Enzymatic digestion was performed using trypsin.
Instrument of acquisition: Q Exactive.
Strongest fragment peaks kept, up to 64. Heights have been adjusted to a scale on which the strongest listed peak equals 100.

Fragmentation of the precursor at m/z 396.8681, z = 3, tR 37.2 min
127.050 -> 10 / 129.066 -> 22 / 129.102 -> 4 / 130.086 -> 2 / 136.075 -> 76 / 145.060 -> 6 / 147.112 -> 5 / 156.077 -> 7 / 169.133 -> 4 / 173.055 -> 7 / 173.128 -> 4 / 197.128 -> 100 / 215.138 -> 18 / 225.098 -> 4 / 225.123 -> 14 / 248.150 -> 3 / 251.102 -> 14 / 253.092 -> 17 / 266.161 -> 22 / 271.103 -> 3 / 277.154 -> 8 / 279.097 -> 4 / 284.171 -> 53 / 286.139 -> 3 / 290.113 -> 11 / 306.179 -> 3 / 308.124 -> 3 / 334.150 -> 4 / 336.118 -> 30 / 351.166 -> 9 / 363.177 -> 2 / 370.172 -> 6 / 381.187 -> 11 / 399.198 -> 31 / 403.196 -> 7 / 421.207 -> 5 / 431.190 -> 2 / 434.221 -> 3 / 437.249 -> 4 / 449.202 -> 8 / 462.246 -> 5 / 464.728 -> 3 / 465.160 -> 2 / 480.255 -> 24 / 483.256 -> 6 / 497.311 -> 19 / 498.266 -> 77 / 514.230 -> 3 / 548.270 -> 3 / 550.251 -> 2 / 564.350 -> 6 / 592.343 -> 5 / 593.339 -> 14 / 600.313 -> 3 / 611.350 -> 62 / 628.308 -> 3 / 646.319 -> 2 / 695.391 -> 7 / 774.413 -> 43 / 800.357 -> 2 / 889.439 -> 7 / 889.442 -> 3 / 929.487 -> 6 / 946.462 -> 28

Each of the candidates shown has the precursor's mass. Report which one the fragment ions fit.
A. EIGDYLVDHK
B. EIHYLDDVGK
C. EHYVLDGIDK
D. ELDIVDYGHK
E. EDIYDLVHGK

(A)
The b and y ion matches total 9 for A, 2 for B, 1 for C, 3 for D and 1 for E.

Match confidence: 99%
Peak labels: 498.27: y4+, 136.08: Imm-Y, 611.35: y5+, 284.17: y2+, 774.41: y6+, 399.20: y3+, 336.12: internal GDY, 946.46: y8+, 480.26: y4-H2O+, 266.16: y2-H2O+, 215.14: a2+, 253.09: internal DH, 225.12: b2-H2O+, 251.10: internal DY-CO, 593.34: y5-H2O+, 381.19: y3-H2O+, 449.20: internal IGDY, 277.15: internal YL, 173.06: internal GD, 145.06: internal GD-CO, 147.11: y1+, 129.10: y1-H2O+, 279.10: internal DY, 225.10: internal DH-CO, 306.18: y5++, 286.14: internal IGD, 464.73: y8-H2O++, 889.44: y7+, 130.09: y1-NH3+